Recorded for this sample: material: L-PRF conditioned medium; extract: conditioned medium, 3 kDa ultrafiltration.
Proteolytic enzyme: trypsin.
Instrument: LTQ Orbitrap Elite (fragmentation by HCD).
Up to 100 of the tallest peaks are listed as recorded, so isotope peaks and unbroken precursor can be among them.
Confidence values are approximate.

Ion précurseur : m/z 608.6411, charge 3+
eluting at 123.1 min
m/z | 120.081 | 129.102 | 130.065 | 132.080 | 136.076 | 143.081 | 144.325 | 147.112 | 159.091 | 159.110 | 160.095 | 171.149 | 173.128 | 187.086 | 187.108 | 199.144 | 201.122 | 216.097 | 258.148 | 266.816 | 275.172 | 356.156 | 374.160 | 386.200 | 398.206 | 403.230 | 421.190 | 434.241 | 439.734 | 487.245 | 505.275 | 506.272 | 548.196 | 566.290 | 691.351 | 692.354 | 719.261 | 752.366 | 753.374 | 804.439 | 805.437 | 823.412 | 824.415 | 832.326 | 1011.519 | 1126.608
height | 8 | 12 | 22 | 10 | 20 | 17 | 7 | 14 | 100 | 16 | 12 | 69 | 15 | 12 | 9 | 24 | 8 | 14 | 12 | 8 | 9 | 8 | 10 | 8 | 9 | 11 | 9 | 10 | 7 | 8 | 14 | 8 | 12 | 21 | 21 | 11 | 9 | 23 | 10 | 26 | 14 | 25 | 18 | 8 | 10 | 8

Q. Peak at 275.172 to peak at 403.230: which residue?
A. Subtraction gives 128.058, which matches the residue mass of glutamine (Q) (128.059).

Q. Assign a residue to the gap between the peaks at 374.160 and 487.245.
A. The spacing comes out at 113.085. That corresponds to leucine or isoleucine (L/I), residue mass 113.084.

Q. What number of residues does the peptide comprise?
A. Its length is 15 residues.

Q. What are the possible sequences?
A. ASQSINTWLAWYQQK
Reliability: 0.99

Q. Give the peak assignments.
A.
129.10: y1-H2O
136.08: imm. Y
147.11: y1
159.09: imm. W
160.10: imm. W M+1
173.13: int(SI-CO)
201.12: int(SI)
216.10: int(SQ)
258.15: y2-NH3
275.17: y2
356.16: b4-H2O
374.16: b4
386.20: y3-NH3
403.23: y3
487.25: b5
566.29: y4
752.37: y5
753.37: y5 M+1
823.41: y6
824.42: y6 M+1

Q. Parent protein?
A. Immunoglobulin kappa light chain (P0DOX7), residues 25 to 39.

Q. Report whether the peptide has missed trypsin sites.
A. There are none.

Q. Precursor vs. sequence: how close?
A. The m/z calculates to 608.6407, so the error is +0.7 ppm.